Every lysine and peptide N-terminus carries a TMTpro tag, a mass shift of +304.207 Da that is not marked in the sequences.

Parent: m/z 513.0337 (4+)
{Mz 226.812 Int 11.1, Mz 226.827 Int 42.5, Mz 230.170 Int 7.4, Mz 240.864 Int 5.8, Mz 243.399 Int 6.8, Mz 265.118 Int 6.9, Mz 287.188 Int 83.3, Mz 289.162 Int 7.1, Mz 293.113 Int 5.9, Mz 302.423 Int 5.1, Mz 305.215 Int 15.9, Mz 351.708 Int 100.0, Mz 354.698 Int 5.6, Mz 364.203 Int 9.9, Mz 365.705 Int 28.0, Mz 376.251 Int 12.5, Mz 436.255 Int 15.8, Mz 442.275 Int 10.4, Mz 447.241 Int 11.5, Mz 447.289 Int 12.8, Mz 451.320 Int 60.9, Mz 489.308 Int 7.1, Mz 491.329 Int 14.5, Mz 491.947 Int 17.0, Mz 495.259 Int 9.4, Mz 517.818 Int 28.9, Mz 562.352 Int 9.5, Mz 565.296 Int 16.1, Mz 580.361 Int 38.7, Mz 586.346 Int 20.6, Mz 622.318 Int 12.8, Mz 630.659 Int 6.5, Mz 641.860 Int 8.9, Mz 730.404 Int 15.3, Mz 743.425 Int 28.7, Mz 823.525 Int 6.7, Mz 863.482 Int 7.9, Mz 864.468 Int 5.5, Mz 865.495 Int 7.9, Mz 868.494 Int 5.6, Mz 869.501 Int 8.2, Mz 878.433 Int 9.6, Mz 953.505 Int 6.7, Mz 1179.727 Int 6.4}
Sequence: MEGQQHGEQLKR
Confidence: very high
Runners-up: none
Modified residues: only the fixed ones | Mass error: -1.2 ppm | Bond coverage: 6 of 11 | Order not shown by the fragments: E8-R12
Labelled peaks: {"517.82": "y6++", "586.35": "y7++", "565.30": "b2", "305.22": "cleaved tag", "436.26": "b1", "622.32": "b3", "878.43": "b5", "641.86": "y8-NH3++", "489.31": "y5++"}

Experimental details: Digestion was done with trypsin. Acquired on Orbitrap Fusion Lumos.